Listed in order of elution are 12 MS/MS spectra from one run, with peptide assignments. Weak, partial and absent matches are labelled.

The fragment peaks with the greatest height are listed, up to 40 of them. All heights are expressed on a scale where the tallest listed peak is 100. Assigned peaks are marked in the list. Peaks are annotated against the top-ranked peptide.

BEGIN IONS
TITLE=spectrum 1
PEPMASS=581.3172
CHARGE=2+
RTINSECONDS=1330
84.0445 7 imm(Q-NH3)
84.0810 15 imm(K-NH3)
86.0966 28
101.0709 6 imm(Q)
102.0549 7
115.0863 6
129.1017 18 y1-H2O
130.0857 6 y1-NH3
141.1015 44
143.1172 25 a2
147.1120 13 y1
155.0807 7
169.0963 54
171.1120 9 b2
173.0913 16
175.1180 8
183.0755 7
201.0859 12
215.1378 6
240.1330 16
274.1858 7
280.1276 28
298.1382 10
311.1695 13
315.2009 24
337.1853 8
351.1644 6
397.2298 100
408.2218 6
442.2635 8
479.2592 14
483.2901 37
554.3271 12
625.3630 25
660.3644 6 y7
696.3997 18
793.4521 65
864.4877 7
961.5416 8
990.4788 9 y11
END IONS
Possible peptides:
  AVN(deam)GSAAAQAATK selected as M+1 (outside chance, 30%)
  AVNGSAAAQAATK selected as M+2 (outside chance, 20%)
  TSARLQPSSSK (outside chance, 10%)

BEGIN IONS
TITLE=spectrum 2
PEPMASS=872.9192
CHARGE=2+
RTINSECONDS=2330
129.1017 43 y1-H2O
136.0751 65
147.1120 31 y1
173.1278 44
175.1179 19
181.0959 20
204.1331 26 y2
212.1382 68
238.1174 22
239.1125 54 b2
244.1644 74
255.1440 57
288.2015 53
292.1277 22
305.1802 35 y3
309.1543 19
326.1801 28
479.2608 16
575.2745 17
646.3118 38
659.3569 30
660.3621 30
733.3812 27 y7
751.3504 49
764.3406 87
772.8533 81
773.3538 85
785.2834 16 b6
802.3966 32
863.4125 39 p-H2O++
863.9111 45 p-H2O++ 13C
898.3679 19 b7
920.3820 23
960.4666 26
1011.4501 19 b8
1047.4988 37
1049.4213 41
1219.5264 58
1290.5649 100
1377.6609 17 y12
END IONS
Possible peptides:
  HTQC(cam)EELLTQAQTGK selected as M+1 (secure, 99%)
Formula: C71H118N22O27S
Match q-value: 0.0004
From protein: ArfGAP with SH3 domain, ankyrin repeat and PH domain 2b (asap2b, A0A671VZ50)
Taxon: Sparus aurata
Residues the ladder does not order: H1-T2, C4-E6, T9-Q12

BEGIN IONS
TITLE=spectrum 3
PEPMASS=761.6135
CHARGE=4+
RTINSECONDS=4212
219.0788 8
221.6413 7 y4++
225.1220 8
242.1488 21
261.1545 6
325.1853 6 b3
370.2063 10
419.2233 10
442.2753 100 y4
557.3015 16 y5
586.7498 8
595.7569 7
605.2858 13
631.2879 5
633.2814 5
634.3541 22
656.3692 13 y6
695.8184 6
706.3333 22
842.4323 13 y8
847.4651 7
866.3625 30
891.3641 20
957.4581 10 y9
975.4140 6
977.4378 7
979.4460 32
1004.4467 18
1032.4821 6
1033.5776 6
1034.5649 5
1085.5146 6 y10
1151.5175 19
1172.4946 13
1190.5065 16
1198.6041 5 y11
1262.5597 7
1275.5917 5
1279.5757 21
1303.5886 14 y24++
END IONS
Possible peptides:
  LPNIHAQQGNSC(cam)TSEHALQN(deam)GEVDPAVR (probable, 90%)
Formula: C125H199N41O46S
From protein: Aminoacyl tRNA synthetase complex interacting multifunctional protein 2 (AIMP2, A0A671XE01)
Taxon: Sparus aurata
Residues the ladder does not order: L1-N3, H5-A17, G21-E22, P25-R28

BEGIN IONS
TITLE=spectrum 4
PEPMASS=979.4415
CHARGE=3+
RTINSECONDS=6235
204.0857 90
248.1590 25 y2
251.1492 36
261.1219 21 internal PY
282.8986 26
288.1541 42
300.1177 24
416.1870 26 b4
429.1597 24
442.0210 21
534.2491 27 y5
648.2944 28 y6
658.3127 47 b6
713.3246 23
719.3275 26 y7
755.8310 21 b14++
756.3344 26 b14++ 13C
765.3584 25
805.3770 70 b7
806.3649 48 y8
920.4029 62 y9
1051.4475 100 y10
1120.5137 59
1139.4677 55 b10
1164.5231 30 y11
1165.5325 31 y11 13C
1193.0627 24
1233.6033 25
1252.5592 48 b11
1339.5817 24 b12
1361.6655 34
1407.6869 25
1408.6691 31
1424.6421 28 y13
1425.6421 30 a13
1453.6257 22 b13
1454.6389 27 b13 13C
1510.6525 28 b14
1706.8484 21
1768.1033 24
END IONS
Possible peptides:
  RGSDELFSSC(cam)ISNGPYIMNSANGNDTK selected as M+2 (secure, 99%)
Formula: C120H188N36O46S2
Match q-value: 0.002
From protein: Polypyrimidine tract-binding protein 1 (PTBP1, A0A671YY51)
Taxon: Sparus aurata
Residues the ladder does not order: R1-D4, E5-L6, S8-C10, P15-Y16, G23-D25, T26-K27

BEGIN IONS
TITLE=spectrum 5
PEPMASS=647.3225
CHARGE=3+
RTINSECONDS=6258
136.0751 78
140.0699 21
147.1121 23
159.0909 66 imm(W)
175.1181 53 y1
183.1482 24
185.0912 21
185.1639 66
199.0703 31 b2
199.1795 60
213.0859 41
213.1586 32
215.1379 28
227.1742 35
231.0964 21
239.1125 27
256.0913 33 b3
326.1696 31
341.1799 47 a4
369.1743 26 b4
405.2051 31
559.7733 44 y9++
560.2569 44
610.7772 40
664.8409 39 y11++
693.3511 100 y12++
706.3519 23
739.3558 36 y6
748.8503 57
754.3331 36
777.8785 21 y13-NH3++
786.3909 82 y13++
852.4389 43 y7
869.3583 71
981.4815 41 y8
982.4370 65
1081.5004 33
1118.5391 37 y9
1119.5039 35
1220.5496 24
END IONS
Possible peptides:
  TN(-nh3)GIWGPIHELGHNQQR (favoured, 70%)

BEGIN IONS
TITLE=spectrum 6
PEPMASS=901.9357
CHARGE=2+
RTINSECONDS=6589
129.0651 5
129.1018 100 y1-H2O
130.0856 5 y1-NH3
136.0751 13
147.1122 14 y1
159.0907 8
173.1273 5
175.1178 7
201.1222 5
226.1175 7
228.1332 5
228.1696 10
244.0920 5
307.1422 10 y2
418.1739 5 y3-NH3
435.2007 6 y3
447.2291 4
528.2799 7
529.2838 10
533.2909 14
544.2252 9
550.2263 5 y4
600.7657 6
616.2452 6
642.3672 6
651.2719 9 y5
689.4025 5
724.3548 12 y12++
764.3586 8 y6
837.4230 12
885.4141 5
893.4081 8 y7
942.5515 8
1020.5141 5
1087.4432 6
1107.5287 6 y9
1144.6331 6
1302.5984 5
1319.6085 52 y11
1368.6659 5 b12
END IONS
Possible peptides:
  C(pyrocam)LVKPDTLELTDQC(cam)K (favoured, 70%)

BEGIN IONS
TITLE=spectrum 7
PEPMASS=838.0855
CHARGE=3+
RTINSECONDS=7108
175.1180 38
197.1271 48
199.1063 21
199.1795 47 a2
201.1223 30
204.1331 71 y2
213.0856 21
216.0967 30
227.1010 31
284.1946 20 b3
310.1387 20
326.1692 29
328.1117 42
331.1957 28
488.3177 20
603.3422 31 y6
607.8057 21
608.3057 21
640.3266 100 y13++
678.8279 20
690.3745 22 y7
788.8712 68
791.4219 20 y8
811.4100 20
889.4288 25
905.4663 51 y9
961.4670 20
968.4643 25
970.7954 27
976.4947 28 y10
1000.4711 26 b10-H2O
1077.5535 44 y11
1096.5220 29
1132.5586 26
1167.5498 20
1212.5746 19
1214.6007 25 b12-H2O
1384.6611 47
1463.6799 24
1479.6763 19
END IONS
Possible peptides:
  LLGMNETSATITMATANTSSQAIGK selected as M+1 (probable, 90%)
Formula: C103H179N29O39S2
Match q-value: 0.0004
From protein: AP-3 complex subunit beta (AP3B1, A0A671V2W2)
Taxon: Sparus aurata
Residues the ladder does not order: L1-G3, M4-T12, M13-A14, S20-I23, G24-K25

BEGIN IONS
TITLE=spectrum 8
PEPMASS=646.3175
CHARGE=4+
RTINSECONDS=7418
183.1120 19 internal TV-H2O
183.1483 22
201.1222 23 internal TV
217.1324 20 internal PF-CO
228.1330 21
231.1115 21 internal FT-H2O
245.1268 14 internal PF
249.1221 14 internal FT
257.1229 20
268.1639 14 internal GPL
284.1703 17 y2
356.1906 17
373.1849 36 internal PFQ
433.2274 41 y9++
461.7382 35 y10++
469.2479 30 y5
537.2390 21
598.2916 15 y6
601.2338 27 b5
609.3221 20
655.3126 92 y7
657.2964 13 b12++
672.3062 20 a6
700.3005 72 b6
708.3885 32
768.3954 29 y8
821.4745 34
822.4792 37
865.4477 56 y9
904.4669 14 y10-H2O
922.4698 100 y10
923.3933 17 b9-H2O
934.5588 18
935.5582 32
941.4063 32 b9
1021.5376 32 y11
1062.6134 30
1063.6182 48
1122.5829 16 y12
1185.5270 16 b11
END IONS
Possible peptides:
  YN(deam)GQHVPGSPFQFTVGPLGEGGAHK (probable, 95%)
Formula: C117H168N32O35
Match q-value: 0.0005
From protein: Filamin A (flna, A0A671TIY6)
Taxon: Sparus aurata
Residues the ladder does not order: Y1-H5, P7-S9, P10-F11, G21-A23, H24-K25

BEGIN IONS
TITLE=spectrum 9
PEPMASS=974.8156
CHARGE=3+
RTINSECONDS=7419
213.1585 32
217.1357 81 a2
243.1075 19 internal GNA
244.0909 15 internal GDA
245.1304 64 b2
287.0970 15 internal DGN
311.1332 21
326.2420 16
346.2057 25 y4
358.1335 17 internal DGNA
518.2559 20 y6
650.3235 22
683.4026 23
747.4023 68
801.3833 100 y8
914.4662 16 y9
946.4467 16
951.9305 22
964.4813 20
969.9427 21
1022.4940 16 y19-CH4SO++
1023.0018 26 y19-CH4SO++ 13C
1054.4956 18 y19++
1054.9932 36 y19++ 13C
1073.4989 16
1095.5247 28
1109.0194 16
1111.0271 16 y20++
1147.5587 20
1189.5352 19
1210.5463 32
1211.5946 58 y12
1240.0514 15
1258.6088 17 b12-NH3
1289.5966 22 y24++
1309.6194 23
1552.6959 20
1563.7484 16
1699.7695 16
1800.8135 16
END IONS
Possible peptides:
  LMVDGNAIAVYQC(cam)M(ox)KPAEIPWGDAGAK selected as M+1 (probable, 90%)
Formula: C128H201N33O39S3
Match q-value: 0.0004
From protein: Glyceraldehyde-3-phosphate dehydrogenase (GAPDHS, A0A671WFH9)
Taxon: Sparus aurata
Residues the ladder does not order: L1-M2, D4-A7, A9-K15, P16-E18, P20-W21, G22-D23, A24-K27

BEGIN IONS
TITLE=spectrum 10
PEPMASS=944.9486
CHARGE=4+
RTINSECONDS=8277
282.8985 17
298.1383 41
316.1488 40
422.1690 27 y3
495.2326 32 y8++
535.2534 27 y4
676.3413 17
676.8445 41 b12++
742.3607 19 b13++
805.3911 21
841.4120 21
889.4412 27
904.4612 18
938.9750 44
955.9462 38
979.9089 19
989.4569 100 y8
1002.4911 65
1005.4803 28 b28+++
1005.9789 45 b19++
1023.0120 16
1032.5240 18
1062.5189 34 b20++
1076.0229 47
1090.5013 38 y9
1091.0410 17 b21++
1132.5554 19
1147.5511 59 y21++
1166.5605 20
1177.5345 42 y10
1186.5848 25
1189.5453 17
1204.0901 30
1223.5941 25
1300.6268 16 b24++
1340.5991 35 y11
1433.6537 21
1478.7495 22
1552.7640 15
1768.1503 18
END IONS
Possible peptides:
  KPEFIHMSPGVQ(deam)MQAGGDVLGQQYSTPEEVLC(cam)DK (outside chance, 35%)
  KPEFIHMSPGVQMQAGGDVLGQQYSTPEEVLC(cam)DK selected as M+1 (outside chance, 15%)
  KPEFIHMSPGVQMQAGGDVLGQ(deam)QYSTPEEVLC(cam)DK (outside chance, 5%)

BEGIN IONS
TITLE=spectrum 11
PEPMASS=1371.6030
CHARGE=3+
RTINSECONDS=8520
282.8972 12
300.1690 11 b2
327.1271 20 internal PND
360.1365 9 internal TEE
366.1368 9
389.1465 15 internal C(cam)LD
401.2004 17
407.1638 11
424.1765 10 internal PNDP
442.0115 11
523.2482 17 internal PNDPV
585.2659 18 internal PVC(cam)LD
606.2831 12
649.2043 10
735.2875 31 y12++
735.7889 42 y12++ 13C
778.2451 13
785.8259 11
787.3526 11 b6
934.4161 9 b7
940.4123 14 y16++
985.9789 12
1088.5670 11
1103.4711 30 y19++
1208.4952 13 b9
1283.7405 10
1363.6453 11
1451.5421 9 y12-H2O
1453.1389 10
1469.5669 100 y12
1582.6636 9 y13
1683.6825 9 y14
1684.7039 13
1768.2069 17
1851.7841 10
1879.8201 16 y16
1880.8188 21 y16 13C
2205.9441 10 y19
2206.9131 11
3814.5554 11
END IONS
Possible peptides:
  LWTEEQFNC(cam)PVC(cam)LDLPNDPVTIPC(cam)GHSYC(cam)MGC(cam)IK selected as M+2 (probable, 85%)
Formula: C177H268N46O55S6
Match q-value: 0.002
From protein: Tripartite motif containing 25, like (A0A671Z068)
Taxon: Sparus aurata
Residues the ladder does not order: L1-W2, T3-Q6, N8-C9, P10-L15, P16-D18, P19-V20, P23-K34

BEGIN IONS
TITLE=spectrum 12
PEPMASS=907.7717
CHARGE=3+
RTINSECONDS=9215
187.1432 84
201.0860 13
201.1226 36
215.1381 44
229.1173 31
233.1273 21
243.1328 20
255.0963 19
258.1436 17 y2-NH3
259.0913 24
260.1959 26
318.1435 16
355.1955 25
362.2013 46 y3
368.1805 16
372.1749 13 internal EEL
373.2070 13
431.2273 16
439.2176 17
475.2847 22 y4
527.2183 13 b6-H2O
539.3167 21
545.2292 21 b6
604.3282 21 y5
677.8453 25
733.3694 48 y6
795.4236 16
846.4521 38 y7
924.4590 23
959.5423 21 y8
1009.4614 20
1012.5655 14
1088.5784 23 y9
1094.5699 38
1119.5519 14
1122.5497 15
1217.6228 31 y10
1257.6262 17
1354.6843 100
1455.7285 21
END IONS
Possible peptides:
  SNGGQTPFDVADESVEELLEELSQK (probable, 90%)
Formula: C115H181N29O47
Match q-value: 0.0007
From protein: Protein phosphatase 1 regulatory subunit (ppp1r12c, A0A671TMA3)
Taxon: Sparus aurata
Residues the ladder does not order: S1-T6, P7-V15, S23-K25

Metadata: The sample was taken from Sparus aurata. Experimental condition: material: skin mucus; treatment: hypoxia. Enzymatic digestion was performed using trypsin. Instrument of acquisition: Q Exactive.